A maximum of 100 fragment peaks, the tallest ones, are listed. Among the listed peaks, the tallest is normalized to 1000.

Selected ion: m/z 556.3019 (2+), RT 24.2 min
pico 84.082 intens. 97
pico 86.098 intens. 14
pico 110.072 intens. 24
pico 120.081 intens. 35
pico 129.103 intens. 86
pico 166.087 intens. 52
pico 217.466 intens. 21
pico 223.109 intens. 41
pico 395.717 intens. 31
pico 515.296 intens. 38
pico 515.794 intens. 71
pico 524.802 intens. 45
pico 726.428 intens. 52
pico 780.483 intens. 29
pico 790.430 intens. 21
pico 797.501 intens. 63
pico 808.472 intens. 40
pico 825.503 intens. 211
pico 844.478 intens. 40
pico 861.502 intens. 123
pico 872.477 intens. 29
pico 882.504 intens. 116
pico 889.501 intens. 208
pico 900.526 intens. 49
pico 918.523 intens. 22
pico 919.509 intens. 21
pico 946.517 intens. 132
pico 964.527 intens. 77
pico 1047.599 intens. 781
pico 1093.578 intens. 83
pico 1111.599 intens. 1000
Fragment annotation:
mz,ion
166.087,y1
223.109,y2
790.430,b6
395.717,b6^2
889.501,b7
946.517,b8
919.509,y8-CH4SO
726.428,b6-CH4SO
825.503,b7-CH4SO
872.477,b7-NH3
861.502,a7
918.523,a8
1111.599,p
84.082,immonium K-NH3
120.081,immonium F
Candidate sequences: {"KTRKM[Oxidation]EVGF": "90%"}
Molecular formula: C48H82N14O14S; Intensity explained: 57%; Bonds covered: 3 of 8; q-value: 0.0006; Neutral mass: 1110.589 Da

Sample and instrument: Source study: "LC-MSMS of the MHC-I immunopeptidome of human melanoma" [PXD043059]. The sample analysed here came from Homo sapiens. Sample details: extract: MHC class I immunoprecipitated peptides. Was there a digestion step? No, the peptides were measured without protease treatment. Spectrometer: orbitrap.